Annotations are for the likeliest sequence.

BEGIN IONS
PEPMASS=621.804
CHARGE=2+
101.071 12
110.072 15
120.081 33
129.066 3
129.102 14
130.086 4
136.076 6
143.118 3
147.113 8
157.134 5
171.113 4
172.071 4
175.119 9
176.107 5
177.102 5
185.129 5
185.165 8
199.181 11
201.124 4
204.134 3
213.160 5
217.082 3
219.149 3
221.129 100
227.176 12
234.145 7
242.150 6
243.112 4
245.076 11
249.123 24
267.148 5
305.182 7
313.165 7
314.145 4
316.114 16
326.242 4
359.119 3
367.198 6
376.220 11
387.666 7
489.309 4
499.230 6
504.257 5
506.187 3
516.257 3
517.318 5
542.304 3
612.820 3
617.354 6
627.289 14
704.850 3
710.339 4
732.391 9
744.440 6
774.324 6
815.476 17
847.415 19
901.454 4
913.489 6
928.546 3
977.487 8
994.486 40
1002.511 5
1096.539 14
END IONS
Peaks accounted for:
101.07,imm Q
120.08,imm F
129.10,y1-H2O
130.09,y1-NH3
147.11,y1
157.13,internal IA-CO
185.13,internal IA
221.13,a2
234.15,y2
242.15,internal QI
249.12,b2
305.18,y3
359.12,internal DDQ
376.22,y4
489.31,y5
506.19,internal FDDQ
732.39,y7
847.42,y8
994.49,y9
Leading candidate: TFFDDQIAASK
Match probability: 99%
Modifications: none
Monoisotopic mass: 1241.5928 Da
Bond coverage: 8 of 10
Organism: Burkholderia thailandensis

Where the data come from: Species listed for the study: Homo sapiens and Burkholderia thailandensis. The study applies BONCAT labelling (azidonorleucine incorporated through an engineered methionyl-tRNA synthetase, then biotin click chemistry and streptavidin enrichment) to Burkholderia thailandensis. It profiles the bacterial proteome during infection of A549 human lung epithelial cells and compares it with bacterial monoculture in LB. Input lysates and enriched eluates were analysed, with three biological replicates per condition for the quantitative comparison. Digest: trypsin. MS used: Q Exactive.